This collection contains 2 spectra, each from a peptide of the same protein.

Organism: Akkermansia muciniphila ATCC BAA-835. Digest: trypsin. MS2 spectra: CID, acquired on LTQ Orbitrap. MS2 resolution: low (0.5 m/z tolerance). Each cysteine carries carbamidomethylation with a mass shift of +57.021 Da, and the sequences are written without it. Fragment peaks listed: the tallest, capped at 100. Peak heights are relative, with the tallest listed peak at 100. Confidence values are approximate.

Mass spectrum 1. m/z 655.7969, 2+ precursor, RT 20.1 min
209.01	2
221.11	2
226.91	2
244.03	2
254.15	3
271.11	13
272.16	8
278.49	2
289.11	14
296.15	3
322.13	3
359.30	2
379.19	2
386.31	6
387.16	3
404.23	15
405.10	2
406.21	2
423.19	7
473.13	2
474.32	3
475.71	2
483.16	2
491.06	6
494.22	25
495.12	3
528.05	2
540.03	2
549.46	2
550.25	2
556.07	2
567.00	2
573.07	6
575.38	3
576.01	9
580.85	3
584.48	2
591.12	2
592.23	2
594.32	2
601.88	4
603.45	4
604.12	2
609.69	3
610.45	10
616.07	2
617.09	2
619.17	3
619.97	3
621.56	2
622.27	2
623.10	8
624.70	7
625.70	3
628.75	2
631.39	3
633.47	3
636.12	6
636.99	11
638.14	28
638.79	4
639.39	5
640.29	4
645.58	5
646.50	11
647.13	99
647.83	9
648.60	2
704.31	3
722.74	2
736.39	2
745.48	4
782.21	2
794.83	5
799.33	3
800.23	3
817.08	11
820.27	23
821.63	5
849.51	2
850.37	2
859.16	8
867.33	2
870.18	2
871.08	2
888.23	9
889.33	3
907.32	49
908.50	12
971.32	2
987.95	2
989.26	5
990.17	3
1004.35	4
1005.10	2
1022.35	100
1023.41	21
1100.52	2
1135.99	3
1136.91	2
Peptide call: CKDSYYATFR
Posterior probability: 99%
Peak labels:
- 1022.35: y8+
- 647.13: precursor-H2O++
- 907.32: y7+
- 494.22: y4+
- 820.27: y6+
- 1023.41: y8+ M+1
- 404.23: b3+
- 289.11: b2+
- 271.11: b2-H2O+
- 908.50: y7+ M+1
- 817.08: b6+
- 576.01: y9++
- 888.23: b7+
- 423.19: y3+
- 491.06: b4+
- 636.12: b5-H2O+
- 989.26: b8+
- 1004.35: y8-H2O+
- 495.12: y4+ M+1
- 322.13: y2+
- 990.17: b8+ M+1
- 971.32: b8-H2O+

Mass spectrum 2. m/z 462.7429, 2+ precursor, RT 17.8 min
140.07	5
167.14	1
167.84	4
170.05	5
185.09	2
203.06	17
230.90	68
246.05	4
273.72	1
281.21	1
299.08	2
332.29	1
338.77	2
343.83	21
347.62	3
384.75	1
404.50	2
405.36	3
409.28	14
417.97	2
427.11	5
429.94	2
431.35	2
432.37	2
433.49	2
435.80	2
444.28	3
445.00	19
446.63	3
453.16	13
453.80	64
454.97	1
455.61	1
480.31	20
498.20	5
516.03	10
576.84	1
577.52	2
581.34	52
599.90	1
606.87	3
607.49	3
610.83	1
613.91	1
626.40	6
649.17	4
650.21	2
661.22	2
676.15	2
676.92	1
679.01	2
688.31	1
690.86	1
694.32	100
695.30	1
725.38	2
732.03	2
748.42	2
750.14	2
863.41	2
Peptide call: TELTAYAR
Posterior probability: 99%
Peak labels:
- 694.32: y6+
- 230.90: b2+
- 453.80: precursor-H2O++
- 581.34: y5+
- 343.83: b3+
- 480.31: y4+
- 445.00: b4+
- 203.06: a2+
- 409.28: y3+
- 516.03: b5+
- 498.20: b5-H2O+
- 427.11: b4-H2O+
- 246.05: y2+
- 347.62: y6++
- 750.14: b7+
- 676.15: y6-H2O+
- 695.30: y6+ M+1

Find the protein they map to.
TonB-dependent receptor (Amuc_0336, B2UMW9).

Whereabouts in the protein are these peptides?
TELTAYAR (198-205), CKDSYYATFR (658-667).

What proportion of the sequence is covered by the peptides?
The protein has 740 residues and they cover 18 of them (2%).